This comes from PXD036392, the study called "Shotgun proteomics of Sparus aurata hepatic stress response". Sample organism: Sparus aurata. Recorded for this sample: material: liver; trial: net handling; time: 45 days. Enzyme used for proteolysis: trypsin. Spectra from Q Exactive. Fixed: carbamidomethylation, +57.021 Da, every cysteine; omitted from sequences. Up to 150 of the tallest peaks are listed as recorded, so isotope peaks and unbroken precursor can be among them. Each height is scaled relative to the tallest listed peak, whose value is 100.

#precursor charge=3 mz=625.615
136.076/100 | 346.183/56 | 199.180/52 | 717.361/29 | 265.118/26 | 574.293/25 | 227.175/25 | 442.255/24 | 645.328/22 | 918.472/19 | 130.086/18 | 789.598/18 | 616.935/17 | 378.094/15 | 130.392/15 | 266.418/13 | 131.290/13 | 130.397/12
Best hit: YEPSNYGAAYNAIDGNR
How sure: 0.60
Could also be: other 0.40
Neutral mass: 1873.823 Da
Fragment ions:
  136.076 imm. Y
  346.183 y(3)
  265.118 a(2)
  574.293 y(5)
  645.328 y(6)